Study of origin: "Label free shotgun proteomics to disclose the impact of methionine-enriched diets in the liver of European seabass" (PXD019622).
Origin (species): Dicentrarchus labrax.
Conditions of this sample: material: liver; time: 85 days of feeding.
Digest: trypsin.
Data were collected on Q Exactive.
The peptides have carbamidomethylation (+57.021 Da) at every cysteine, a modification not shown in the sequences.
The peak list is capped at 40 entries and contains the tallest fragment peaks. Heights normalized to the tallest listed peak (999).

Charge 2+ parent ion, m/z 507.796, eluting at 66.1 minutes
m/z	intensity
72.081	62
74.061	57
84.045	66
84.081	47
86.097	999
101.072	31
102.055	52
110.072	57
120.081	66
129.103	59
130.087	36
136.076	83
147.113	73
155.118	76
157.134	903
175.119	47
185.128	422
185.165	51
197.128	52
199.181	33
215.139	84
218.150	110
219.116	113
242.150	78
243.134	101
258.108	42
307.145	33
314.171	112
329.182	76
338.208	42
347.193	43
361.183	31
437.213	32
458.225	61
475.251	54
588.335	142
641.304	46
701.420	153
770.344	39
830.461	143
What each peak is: y1 +K = 147.113, y2 +A = 218.150, y3 +E = 347.193, y4 +Q = 475.251, y5 +L = 588.335, y6 +L = 701.420, y7 +E = 830.461, b2 +AL = 185.128, b3 +E = 314.171, y1-H2O = 129.103, y1-NH3 = 130.087, y3-H2O = 329.182, y4-NH3 = 458.225, a2 = 157.134, internal-LE-CO = 215.139, internal-LQ = 242.150, internal-LE = 243.134, internal-QE = 258.108, immonium E-H2O = 84.045, immonium K-NH3 = 84.081, immonium L/I = 86.097, immonium Q = 101.072, immonium E = 102.055
Hits:
1. ALELLQEAK, 99%
Elemental formula: C45H79N11O15
Explained intensity: 81%
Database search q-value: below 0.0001
Species: Dicentrarchus labrax
Order not shown by the fragments: A1-L2